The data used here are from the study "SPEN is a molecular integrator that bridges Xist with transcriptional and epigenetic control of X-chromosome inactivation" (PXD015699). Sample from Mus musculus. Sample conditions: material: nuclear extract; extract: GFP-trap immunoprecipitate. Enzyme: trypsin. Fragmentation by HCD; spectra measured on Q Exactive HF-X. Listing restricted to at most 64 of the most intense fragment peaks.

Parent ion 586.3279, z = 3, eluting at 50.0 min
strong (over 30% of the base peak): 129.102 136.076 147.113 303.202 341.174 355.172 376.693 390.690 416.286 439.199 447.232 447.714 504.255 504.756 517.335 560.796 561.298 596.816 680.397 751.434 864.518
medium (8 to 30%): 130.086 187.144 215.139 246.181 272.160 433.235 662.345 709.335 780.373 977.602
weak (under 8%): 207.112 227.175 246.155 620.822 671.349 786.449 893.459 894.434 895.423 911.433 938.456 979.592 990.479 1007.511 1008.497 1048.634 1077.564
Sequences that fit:
* GQTREHALLAYTLGVK (very strong, 99%)
Molecular formula: C78H129N23O23; Share of listed intensity explained: 64%; Backbone bonds with an ion: 11 of 15; Peptide ends: one end was not made by the enzyme
Peak assignments: 147.113 is y1+, 246.181 is y2+, 303.202 is y3+, 416.286 is y4+, 517.335 is y5+, 680.397 is y6+, 751.434 is y7+, 864.518 is y8+, 977.602 is y9+, 1048.634 is y10+, 786.449 is y14++, 709.335 is b6+, 355.172 is b6++, 780.373 is b7+, 390.690 is b7++, 893.459 is b8+, 447.232 is b8++, 620.822 is b11++, 671.349 is b12++, 129.102 is y1-H2O+, 130.086 is y1-NH3+, 662.345 is b12-H2O++, 187.144 is internal TL-CO, 215.139 is internal TL, 227.175 is internal LL, 272.160 is internal TLG, 136.076 is imm(Y)